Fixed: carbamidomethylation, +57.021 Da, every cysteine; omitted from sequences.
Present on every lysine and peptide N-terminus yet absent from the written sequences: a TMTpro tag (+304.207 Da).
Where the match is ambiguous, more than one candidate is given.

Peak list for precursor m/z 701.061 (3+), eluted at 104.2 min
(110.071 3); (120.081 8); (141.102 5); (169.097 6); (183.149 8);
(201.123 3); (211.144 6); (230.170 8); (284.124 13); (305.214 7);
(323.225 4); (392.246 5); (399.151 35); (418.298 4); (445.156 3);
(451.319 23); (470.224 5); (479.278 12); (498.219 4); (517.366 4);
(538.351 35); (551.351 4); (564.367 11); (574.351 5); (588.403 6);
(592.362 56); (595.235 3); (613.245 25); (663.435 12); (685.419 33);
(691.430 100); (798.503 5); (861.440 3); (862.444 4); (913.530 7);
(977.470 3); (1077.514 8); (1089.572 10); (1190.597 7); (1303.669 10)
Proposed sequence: SSLVPADDVDIFSK (99%)
Modified residues: only the fixed ones; Molecular formula: C82[13C]14H155N17[15N]4O30; Explained intensity: 85%; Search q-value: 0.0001; Precursor neutral mass: 2100.161 Da; Order not shown by the fragments: P5-D8
Assigned peaks: 120.081 imm(F); 141.102 internal-PA-CO; 169.097 internal-PA; 201.123 internal-SL; 284.124 internal-PAD; 305.214 cleaved tag; 392.246 b1; 399.151 internal-PADD; 445.156 internal-DDVD; 451.319 y1; 479.278 b2; 498.219 internal-PADDV; 538.351 y2; 564.367 a3; 574.351 b3-H2O; 592.362 b3; 613.245 internal-PADDVD; 663.435 a4; 685.419 y3; 691.430 b4; 798.503 y4; 913.530 y5; 1089.572 b8; 1303.669 b10

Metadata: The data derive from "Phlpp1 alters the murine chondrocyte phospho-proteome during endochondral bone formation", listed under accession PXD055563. Organism: Mus musculus. Sample details: material: chondrocytes; extract: total protein (unenriched); fraction: 04. Enzyme used for proteolysis: trypsin. Data acquired on Orbitrap Fusion Lumos.